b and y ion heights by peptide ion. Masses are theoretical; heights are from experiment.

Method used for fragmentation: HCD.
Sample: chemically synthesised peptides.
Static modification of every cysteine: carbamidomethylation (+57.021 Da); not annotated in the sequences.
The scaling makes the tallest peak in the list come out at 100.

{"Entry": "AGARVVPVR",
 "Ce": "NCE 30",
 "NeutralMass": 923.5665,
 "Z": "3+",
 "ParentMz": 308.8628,
 "data": [[129.066,8.0,"b2"],[175.119,58.0,"y1"],[178.606,4.0,"b4^2"],[186.124,9.0,"y3^2"],[274.187,15.0,"y2"],[356.204,37.0,"b4"],[363.243,2.0,"y6^2"],[371.240,91.0,"y3"],[398.761,14.0,"y7^2"],[427.272,100.0,"y8^2"],[455.272,15.0,"b5"],[470.309,11.0,"y4"],[554.341,3.0,"b6"],[569.377,13.0,"y5"]]}

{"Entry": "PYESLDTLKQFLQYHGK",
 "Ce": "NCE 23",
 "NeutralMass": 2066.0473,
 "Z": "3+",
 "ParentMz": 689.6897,
 "data": [[261.123,23.1,"b2"],[390.166,15.4,"b3"],[661.835,30.8,"b11^2"],[681.880,15.4,"y11^2"],[739.394,15.4,"y12^2"],[795.936,7.7,"y13^2"],[839.452,30.8,"y14^2"],[903.973,100.0,"y15^2"],[985.505,46.1,"y16^2"],[1020.526,7.7,"y8"]]}

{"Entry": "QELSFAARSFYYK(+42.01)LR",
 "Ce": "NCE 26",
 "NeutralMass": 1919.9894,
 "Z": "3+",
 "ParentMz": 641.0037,
 "data": [[175.119,3.0,"y1"],[258.108,10.0,"b2"],[288.203,1.0,"y2"],[311.190,2.0,"y4^2"],[371.193,3.0,"b3"],[392.721,2.0,"y5^2"],[458.309,2.0,"y3"],[587.822,5.0,"y8^2"],[621.372,11.0,"y4"],[623.341,28.0,"y9^2"],[658.859,69.0,"y10^2"],[732.393,63.0,"y11^2"],[775.909,100.0,"y12^2"],[784.435,10.0,"y5"],[832.451,82.0,"y13^2"],[896.973,15.0,"y14^2"],[931.504,1.0,"y6"]]}